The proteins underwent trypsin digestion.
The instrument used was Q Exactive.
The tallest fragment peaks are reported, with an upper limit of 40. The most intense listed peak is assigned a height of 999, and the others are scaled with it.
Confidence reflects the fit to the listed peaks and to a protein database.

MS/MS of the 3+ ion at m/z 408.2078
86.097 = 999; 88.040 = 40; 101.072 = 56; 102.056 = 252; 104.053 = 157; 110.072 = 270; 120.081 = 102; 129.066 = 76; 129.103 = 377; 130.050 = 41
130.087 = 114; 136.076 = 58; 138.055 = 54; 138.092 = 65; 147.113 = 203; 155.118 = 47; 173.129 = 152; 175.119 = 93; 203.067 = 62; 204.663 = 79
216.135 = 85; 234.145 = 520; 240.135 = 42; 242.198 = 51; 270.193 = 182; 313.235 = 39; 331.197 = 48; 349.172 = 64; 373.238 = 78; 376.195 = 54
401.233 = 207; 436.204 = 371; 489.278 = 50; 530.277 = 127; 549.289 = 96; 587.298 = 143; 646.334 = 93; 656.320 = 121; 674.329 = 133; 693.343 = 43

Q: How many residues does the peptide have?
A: 11 amino acid residues.

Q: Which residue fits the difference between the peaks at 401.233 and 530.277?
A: The gap amounts to 129.044; the matching residue is glutamate (E) at residue mass 129.043.

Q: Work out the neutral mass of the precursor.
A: Subtract 1.00728 from the m/z and multiply the result by 3: 1221.602 Da.

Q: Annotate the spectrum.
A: 147.11: y_1, 234.15: y_2, 349.17: y_3, 436.20: y_4, 549.29: y_5, 693.34: y_7, 270.19: b_2, 401.23: b_3, 530.28: b_4, 587.30: b_5, 674.33: b_6, 129.10: y_1-H2O, 130.09: y_1-NH3, 216.14: y_2-H2O, 656.32: b_6-H2O, 242.20: a_2, 373.24: a_3, 646.33: a_6, 203.07: int(SN(deam)), 86.10: imm L/I, 102.06: imm E, 104.05: imm M

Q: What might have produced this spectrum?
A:
1. RLMEGSISN(deam)SK (almost certain, 99%)

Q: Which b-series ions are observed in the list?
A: b2, b3, b4, b5 and b6.

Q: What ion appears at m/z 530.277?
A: m/z 530.277 represents b_4, namely the first 4 residues (RLME), charge 1+.

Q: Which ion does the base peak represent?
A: m/z 86.097 is imm L/I: the immonium ion of leucine or isoleucine.